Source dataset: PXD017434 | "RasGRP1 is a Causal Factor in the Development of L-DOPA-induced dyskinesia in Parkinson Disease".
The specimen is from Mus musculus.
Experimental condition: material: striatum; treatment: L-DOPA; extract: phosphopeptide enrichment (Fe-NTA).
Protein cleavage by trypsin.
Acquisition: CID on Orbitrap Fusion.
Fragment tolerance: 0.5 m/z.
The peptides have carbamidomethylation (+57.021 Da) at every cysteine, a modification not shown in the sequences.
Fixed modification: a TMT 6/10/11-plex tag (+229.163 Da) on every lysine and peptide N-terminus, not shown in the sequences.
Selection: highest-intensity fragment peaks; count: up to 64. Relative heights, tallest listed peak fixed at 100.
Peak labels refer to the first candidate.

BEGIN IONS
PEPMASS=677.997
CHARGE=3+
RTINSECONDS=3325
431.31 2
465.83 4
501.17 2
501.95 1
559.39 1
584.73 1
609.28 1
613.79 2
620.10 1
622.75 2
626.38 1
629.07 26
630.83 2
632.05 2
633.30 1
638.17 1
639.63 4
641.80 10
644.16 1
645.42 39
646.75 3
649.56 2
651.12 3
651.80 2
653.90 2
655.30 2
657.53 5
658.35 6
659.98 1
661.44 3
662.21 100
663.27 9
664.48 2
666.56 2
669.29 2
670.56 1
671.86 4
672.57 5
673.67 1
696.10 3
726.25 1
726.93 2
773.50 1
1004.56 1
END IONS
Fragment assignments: 645.42 = parent-98(3+); 465.83 = b6-98(2+); 431.31 = b5(2+); 501.17 = b7-98(2+)
Match: LCSRDS(+79.97)ACTPGAAK (0.75) / LCS(+79.97)RDSACTPGAAK (0.10)
Taxon: Mus musculus